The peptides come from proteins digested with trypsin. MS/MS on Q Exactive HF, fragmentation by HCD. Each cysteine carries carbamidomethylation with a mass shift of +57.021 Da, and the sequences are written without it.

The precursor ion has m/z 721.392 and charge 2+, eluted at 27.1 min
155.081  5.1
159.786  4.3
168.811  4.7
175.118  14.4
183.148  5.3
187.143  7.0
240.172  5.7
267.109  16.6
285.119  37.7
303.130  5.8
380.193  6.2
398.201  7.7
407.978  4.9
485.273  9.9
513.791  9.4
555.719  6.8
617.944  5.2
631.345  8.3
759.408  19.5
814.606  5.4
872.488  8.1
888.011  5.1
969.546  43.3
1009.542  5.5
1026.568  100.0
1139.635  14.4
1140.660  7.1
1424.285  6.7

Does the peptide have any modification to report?
The answer is no.

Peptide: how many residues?
14 residues in total.

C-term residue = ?
R (arginine).

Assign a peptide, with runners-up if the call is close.
GGSTIGPIQQSQIR
Estimated confidence: 99%

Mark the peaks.
175.118: y1
631.345: y5
759.408: y6
872.488: y7
969.546: y8
485.273: y8++
1026.568: y9
513.791: y9++
1139.635: y10
303.130: b4
1009.542: y9-NH3
285.119: b4-H2O
398.201: b5-H2O
155.081: internal-GP

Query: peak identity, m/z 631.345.
It is y5 at m/z 631.345: the last 5 residues (QSQIR), charge 1+.